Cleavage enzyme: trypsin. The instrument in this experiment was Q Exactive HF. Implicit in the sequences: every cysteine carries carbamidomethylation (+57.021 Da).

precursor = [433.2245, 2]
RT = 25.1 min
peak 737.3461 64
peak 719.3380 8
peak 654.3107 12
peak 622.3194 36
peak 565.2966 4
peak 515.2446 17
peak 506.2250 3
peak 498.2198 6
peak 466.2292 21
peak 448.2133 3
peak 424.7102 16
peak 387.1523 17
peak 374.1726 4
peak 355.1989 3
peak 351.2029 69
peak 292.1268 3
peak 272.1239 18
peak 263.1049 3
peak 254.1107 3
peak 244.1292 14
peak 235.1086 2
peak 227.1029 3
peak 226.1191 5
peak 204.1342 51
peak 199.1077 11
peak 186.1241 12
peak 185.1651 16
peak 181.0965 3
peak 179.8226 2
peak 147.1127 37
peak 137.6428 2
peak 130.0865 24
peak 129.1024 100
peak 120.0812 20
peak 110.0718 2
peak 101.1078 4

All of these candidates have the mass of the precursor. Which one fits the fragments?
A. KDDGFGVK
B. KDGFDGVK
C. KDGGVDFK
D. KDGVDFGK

D fits best. b and y ions with a match: 5 for A, 7 for B, 6 for C and 10 for D.

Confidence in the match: 0.99
Fragment annotation:
m/z 101.1078: a1
m/z 120.0812: Imm-F
m/z 129.1024: y1-H2O
m/z 130.0865: y1-NH3
m/z 147.1127: y1
m/z 186.1241: y2-H2O
m/z 204.1342: y2
m/z 226.1191: b2-H2O
m/z 227.1029: b2-NH3
m/z 235.1086: internal-DF-CO
m/z 244.1292: b2
m/z 263.1049: internal-DF
m/z 272.1239: internal-DGV
m/z 351.2029: y3
m/z 387.1523: internal-DGVD
m/z 424.7102: p-NH3^2
m/z 466.2292: y4
m/z 498.2198: b5-NH3
m/z 515.2446: b5
m/z 565.2966: y5
m/z 622.3194: y6
m/z 719.3380: b7
m/z 737.3461: y7